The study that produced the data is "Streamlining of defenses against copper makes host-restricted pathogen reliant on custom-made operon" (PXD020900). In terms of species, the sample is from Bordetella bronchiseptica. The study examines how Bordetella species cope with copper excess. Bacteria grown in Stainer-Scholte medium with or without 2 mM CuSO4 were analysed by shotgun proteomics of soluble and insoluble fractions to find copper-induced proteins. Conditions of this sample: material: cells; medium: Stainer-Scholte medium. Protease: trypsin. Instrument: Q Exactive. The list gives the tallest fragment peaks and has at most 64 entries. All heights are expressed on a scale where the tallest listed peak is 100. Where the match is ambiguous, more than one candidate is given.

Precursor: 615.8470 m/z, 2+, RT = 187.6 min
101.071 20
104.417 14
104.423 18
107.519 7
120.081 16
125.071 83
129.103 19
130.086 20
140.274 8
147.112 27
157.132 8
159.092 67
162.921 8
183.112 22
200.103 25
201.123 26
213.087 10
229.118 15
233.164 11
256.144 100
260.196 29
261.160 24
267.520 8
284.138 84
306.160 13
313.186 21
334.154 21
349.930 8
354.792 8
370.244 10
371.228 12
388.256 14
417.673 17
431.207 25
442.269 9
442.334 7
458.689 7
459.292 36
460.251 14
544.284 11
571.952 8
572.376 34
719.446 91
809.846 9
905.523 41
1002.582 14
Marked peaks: {"internal PW-CO": 256.144, "y6": 719.446, "internal PW": 284.138, "Imm-W": 159.092, "y7": 905.523, "y4": 459.292, "y5": 572.376, "y2": 260.196, "y1": 147.112, "a2": 201.123, "internal AQ": 200.103, "internal PWF": 431.207, "internal FL": 261.160, "internal LAQ": 313.186, "internal WF": 334.154, "Imm-Q": 101.071, "y1-NH3": 130.086, "y1-H2O": 129.103, "Imm-F": 120.081, "b2": 229.118, "y8": 1002.582, "y3": 388.256, "internal WF-CO": 306.160, "y3-NH3": 371.228, "internal FL-CO": 233.164, "y3-H2O": 370.244, "internal DP": 213.087, "y4-NH3": 442.269}
Proposed peptide: IDPWFLAQIK, confident
PTMs: none | Elemental formula: C61H91N13O14 | Precursor error: -1.1 ppm | Backbone bonds with an ion: 8 of 9 | Taxon: Bordetella bronchiseptica | Precursor neutral mass: 1229.679 Da